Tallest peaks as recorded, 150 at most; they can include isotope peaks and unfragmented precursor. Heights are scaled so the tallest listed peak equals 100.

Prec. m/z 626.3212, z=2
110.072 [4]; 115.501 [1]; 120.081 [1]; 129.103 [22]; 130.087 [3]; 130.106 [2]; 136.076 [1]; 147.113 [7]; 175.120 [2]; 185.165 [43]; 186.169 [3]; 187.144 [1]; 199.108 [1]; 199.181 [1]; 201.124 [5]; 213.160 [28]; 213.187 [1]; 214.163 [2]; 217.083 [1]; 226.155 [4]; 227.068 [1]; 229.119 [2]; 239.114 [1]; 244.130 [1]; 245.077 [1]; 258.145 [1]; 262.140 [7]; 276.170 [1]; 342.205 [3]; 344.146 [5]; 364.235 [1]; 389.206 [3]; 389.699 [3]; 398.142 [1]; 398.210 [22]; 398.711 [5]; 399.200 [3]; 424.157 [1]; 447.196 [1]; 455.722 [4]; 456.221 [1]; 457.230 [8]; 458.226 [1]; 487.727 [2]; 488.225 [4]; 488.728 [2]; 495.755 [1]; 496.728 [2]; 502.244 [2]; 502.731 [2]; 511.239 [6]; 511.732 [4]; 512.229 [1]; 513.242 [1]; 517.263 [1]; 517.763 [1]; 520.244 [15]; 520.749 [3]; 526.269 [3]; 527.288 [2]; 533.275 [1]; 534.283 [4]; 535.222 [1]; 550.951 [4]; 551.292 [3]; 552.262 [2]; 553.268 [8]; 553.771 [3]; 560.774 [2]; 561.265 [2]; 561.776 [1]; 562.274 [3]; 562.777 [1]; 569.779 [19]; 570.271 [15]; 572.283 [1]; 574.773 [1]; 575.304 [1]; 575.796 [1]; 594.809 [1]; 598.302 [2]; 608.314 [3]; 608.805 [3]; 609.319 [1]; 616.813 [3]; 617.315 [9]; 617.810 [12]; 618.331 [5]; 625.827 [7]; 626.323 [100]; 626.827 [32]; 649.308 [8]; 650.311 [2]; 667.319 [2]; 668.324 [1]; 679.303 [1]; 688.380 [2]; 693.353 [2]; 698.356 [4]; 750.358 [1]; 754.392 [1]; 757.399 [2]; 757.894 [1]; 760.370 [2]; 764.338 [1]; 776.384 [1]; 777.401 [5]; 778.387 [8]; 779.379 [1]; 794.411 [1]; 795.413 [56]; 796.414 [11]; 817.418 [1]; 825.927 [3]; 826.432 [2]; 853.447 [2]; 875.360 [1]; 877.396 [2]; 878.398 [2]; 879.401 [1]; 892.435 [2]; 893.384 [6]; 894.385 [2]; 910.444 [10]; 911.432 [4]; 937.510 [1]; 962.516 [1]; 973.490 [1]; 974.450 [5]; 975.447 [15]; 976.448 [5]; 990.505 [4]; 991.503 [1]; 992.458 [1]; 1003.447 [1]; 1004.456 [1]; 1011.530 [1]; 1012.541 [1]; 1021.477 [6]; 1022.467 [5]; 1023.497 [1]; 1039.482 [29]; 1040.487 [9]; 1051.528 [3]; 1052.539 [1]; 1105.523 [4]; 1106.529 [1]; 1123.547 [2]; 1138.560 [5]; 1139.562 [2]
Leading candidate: IVEDPKGNHDK [0.99]
Monoisotopic mass: 1250.6255 Da; Matched intensity: 75%; Bonds covered: 9 of 10; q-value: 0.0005; Protein match: Uncharacterized protein (MMP1498, Q6LX54); Location: 132-142; Species: Methanococcus maripaludis; Precursor neutral mass: 1250.628 Da; Stretches of unproven order: K6-G7
Explained peaks: y1 (147.113); y2 (262.140); y3 (399.200); y4 (513.242); y6 (698.356); y7 (795.413); y7^2 (398.210); y8 (910.444); y8^2 (455.722); y9 (1039.482); y9^2 (520.244); y10 (1138.560); y10^2 (569.779); b2 (213.160); b3 (342.205); b4 (457.230); b8 (853.447); b9 (990.505); b9^2 (495.755); b10 (1105.523); b10^2 (553.268); y1-H2O (129.103); y1-NH3 (130.087); y2-H2O (244.130); y7-H2O (777.401); y7-NH3 (778.387); y7-H2O^2 (389.206); y7-NH3^2 (389.699); y8-H2O (892.435); y9-H2O (1021.477); y9-H2O^2 (511.239); y9-NH3^2 (511.732); y10-H2O^2 (560.774); y10-NH3^2 (561.265); a2 (185.165); precursor-H2O^2 (617.315); precursor-NH3^2 (617.810); precursor^2 (626.323); internal VE-CO (201.124); internal ED-CO (217.083); internal PK (226.155); internal ED-H2O (227.068); internal VE (229.119); internal ED (245.077); internal VED (344.146); internal GNHD (424.157); internal PKGNH (534.283); internal PKGNHD (649.308); H immonium (110.072); y1-H2O+i (130.106); a2+i (186.169); b2+i (214.163); y7^2+i (398.711); y8^2+i (456.221); y9^2+i (520.749); b10^2+i (553.771); precursor^2+i (626.827); internal PKGNHD+i (650.311); y7+i (796.414); b9+i (991.503); y9+i (1040.487); b10+i (1106.529); y10+i (1139.562)

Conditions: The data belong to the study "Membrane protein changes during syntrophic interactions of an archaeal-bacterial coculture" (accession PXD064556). The study's record names Nitratidesulfovibrio vulgaris str. Hildenborough and Methanococcus maripaludis S2. The sample: treatment: monoculture; material: whole cells; medium: CCMA medium, anaerobic, 37 °C; time: stationary phase. Protease: trypsin. Precursors were fragmented using HCD; instrument: Orbitrap Exploris 480.